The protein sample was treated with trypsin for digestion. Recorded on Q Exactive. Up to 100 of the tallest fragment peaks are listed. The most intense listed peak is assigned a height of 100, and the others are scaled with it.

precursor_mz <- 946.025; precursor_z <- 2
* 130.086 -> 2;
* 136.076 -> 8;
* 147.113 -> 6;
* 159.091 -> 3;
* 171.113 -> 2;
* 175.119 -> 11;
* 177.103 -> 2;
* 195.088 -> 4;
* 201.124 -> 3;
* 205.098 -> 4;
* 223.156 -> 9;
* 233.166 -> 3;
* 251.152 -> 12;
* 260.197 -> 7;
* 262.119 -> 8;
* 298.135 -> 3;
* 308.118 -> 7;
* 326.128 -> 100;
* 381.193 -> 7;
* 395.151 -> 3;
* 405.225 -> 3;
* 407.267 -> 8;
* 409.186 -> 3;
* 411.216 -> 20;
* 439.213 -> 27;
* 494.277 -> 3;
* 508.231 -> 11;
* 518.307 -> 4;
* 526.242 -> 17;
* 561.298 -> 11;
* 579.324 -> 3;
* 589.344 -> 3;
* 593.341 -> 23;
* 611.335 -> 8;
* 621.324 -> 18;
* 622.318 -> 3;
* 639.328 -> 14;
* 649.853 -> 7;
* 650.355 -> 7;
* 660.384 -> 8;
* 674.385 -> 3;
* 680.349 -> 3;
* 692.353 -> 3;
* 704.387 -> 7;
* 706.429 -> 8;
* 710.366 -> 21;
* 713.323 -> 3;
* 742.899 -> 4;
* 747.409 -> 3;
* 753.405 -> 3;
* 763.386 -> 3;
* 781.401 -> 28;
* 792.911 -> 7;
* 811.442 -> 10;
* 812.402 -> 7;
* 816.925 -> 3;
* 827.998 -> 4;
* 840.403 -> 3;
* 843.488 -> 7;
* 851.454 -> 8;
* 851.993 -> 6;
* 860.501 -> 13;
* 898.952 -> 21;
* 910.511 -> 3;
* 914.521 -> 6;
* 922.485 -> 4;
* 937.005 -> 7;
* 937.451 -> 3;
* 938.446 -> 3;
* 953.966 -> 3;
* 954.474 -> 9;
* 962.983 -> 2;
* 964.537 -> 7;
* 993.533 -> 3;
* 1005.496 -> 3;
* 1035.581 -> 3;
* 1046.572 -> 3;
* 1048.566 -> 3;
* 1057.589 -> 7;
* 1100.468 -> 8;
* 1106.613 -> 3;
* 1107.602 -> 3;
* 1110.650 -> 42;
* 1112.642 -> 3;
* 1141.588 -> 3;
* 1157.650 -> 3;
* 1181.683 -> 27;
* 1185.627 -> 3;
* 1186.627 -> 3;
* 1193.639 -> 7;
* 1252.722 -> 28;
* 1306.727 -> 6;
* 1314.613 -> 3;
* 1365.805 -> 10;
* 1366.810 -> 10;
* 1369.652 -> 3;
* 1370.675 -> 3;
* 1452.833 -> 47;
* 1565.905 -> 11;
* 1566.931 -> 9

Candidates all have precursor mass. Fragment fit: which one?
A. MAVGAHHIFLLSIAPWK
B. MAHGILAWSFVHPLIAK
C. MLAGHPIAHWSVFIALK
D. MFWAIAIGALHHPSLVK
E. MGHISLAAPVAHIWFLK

Option E. In terms of matched b and y ions, the counts are 1 for A, 1 for B, 2 for C, 1 for D and 24 for E.

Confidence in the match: almost certain, 99%
Peaks accounted for: 130.086 [y1-NH3], 147.113 [y1], 159.091 [immonium W], 171.113 [internal VA], 195.088 [internal GH], 201.124 [internal IS], 223.156 [internal HI-CO], 251.152 [internal HI], 260.197 [y2], 298.135 [a3], 308.118 [b3-H2O], 326.128 [b3], 405.225 [internal PVAH], 407.267 [y3], 411.216 [a4], 439.213 [b4], 508.231 [b5-H2O], 518.307 [internal PVAHI], 526.242 [b5], 593.341 [y4], 611.335 [a6], 621.324 [b6-H2O], 639.328 [b6], 649.853 [b13 2+], 650.355 [b13 2+ isotope], 692.353 [b7-H2O], 704.387 [internal PVAHIW], 706.429 [y5], 710.366 [b7], 742.899 [b14 2+], 753.405 [a8], 763.386 [b8-H2O], 781.401 [b8], 843.488 [y6], 851.993 [y15 2+], 914.521 [y7], 1048.566 [b11], 1110.650 [y9], 1181.683 [y10], 1185.627 [b12], 1186.627 [b12 isotope], 1252.722 [y11], 1365.805 [y12], 1366.810 [y12 isotope], 1452.833 [y13], 1565.905 [y14]